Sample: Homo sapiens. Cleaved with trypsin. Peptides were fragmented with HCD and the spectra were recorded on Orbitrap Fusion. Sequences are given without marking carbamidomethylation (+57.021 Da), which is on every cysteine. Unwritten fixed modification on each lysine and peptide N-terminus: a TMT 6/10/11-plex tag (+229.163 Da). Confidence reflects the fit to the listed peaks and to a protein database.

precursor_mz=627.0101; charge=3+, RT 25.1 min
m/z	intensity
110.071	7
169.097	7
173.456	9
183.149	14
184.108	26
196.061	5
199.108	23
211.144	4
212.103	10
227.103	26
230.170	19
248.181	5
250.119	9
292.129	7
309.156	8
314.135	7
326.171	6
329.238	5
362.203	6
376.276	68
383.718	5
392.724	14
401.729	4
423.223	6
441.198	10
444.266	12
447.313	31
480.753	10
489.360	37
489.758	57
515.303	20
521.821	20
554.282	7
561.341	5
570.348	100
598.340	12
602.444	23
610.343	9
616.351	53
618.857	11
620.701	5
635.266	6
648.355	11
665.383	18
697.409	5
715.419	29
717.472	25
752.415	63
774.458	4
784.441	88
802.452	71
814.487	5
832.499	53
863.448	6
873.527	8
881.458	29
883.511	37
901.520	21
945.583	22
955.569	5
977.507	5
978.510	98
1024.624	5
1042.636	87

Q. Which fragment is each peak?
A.
376.276  y1
447.313  y2
665.383  y3
752.415  y4
881.458  y5
978.510  y6
489.758  y6++
329.238  b1
444.266  b2
515.303  b3
616.351  b4
715.419  b5
802.452  b6
901.520  b7
648.355  y3-NH3
863.448  y5-H2O
480.753  y6-H2O++
598.340  b4-H2O
697.409  b5-H2O
784.441  b6-H2O
883.511  b7-H2O
774.458  a6
873.527  a7
199.108  internal-PE-CO
227.103  internal-PE
314.135  internal-PES
326.171  internal-VPE
230.170  cleaved tag

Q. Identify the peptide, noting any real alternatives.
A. VDATVSVPESW(diox)AK (prob. 0.90)

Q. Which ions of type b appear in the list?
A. b1, b2, b3, b4, b5, b6 and b7.

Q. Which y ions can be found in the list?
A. y1, y2, y3, y4, y5 and y6.

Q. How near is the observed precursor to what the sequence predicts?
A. Theory gives m/z 627.0120; the error is then -3.0 ppm.

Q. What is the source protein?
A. Tektin-3 (TEKT3, Q9BXF9), residues 290 to 302.